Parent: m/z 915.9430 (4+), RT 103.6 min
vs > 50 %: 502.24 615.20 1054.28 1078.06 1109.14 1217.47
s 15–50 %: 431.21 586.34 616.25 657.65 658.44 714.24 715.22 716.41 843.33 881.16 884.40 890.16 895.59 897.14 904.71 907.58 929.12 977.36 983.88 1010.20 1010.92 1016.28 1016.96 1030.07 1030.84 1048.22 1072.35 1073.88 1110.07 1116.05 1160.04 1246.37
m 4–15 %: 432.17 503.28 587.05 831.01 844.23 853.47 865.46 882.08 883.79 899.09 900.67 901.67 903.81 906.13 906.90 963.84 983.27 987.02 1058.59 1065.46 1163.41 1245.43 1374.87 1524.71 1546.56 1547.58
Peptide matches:
* [+229.1629]-LLEDSSLDTEVDPGRDSSATDGPC[+57.0215]AEVLAQQR (90%)
PTMs: a TMT 6/10/11-plex tag on the N-terminus and carbamidomethylation on C24
Share of listed intensity explained: 39%
Bonds covered: 13 of 31
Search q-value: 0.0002
Species: Mus musculus
Ions assigned: 431.21 is y3; 502.24 is y4; 503.28 is y4 isotope; 586.34 is y10²⁺; 615.20 is y5; 616.25 is y5 isotope; 714.24 is y6; 715.22 is y6 isotope; 843.33 is y7; 844.23 is y7 isotope; 929.12 is b15²⁺; 977.36 is b16-H2O²⁺; 1030.07 is b17²⁺; 1073.88 is b18²⁺; 1109.14 is b19²⁺; 1160.04 is b20²⁺; 1217.47 is b21²⁺; 1245.43 is b22²⁺; 1546.56 is b12; 1547.58 is b12 isotope

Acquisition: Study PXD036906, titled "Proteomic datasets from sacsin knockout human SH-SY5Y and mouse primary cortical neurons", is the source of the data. The sample was prepared from Mus musculus. Peptides were produced with trypsin as the protease. Fragmented by CID. The fragment scans are low resolution (about ±0.5 m/z).